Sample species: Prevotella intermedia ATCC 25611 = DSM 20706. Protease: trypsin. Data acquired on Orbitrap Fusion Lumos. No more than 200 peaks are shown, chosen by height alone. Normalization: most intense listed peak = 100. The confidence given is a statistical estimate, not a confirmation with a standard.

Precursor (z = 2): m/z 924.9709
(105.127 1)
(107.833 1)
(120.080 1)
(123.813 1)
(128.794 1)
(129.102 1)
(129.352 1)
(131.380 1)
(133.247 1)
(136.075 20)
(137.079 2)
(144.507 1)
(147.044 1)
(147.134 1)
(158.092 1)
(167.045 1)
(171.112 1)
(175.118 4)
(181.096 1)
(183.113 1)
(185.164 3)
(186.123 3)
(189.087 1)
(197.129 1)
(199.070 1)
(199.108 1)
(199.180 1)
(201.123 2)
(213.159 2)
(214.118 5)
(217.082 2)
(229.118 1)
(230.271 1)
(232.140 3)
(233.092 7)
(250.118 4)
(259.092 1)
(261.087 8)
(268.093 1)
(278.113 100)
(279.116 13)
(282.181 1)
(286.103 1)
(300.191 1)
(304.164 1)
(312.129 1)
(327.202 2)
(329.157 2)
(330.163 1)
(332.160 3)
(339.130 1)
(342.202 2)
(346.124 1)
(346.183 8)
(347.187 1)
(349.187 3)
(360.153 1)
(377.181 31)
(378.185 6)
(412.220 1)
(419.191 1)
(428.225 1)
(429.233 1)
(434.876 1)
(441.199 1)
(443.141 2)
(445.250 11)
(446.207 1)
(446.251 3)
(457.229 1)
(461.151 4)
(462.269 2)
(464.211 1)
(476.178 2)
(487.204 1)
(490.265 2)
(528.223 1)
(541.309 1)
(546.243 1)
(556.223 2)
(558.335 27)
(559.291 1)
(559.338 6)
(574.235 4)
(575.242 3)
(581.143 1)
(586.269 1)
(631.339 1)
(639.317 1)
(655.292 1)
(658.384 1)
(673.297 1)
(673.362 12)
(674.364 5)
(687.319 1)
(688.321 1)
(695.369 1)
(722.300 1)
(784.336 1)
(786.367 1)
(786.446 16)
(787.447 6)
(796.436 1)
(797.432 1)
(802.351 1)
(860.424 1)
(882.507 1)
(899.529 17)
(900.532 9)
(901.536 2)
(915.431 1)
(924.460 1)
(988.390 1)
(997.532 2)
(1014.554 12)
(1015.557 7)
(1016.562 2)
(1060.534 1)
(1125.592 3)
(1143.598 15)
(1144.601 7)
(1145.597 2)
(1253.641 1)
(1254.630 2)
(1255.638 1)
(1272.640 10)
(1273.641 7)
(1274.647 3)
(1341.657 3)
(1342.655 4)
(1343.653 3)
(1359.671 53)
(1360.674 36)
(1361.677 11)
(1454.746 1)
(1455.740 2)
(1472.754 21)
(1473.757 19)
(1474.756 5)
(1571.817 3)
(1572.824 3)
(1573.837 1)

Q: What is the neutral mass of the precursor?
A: 1847.927 Da, i.e. (m/z − 1.00728) × 2.

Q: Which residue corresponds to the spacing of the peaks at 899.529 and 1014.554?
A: Here the gap is 115.025, a match for aspartate (D) with its residue mass of 115.027.

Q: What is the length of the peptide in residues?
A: 16 residues.

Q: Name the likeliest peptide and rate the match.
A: YNVISEEDILDIVNGR
Chance of being right: 99%

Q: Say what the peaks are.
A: 278.113 = b2; 1359.671 = y12; 1360.674 = y12 13C; 377.181 = b3; 558.335 = y5; 1472.754 = y13; 136.075 = imm. Y; 1473.757 = y13 13C; 899.529 = y8; 786.446 = y7; 1143.598 = y10; 279.116 = b2 13C; 673.362 = y6; 1014.554 = y9; 445.250 = y4; 1361.677 = y12 13C2; 1272.640 = y11; 900.532 = y8 13C; 346.183 = y3; 261.087 = b2-NH3; 1144.601 = y10 13C; 1273.641 = y11 13C; 1015.557 = y9 13C; 559.338 = y5 13C; 787.447 = y7 13C; 378.185 = b3 13C; 1474.756 = y13 13C2; 674.364 = y6 13C; 214.118 = int(NV); 175.118 = y1; 1342.655 = y12-NH3; 250.118 = a2; 461.151 = int(SEED); 1572.824 = y14 13C; 1571.817 = y14; 232.140 = y2; 185.164 = int(VI-CO); 1341.657 = y12-H2O; 446.251 = y4 13C; 186.123 = int(NV-CO); 349.187 = a3; 1274.647 = y11 13C2; 1343.653 = y12-NH3 13C; 1125.592 = y10-H2O; 329.157 = y3-NH3; 342.202 = int(DIL); 462.269 = a4; 490.265 = b4; 1254.630 = y11-H2O; 327.202 = int(NVI); 1455.740 = y13-NH3; 1016.562 = y9 13C2; 217.082 = int(SE); 901.536 = y8 13C2; 213.159 = int(VI); 1145.597 = y10 13C2; 997.532 = y9-NH3; 137.079 = imm. Y 13C; 201.123 = int(IS); 1255.638 = y11-H2O 13C; 1573.837 = y14 13C2; 1454.746 = y13-H2O; 347.187 = y3 13C; 229.118 = int(DI); 428.225 = y4-NH3; 282.181 = int(VIS-H2O); 346.124 = int(SEE); 360.153 = b3-NH3; 541.309 = y5-NH3; 457.229 = int(DILD); 300.191 = int(VIS); 259.092 = int(EE); 429.233 = int(VISE); 330.163 = int(ISE); 559.291 = b5-H2O; 158.092 = y1-NH3; 882.507 = y8-NH3; 487.204 = int(EEDI); 189.087 = int(SE-CO); 183.113 = int(IS-H2O); 199.070 = int(SE-H2O)

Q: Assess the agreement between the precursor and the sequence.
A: With a calculated m/z of 924.9705, the error comes to +0.4 ppm.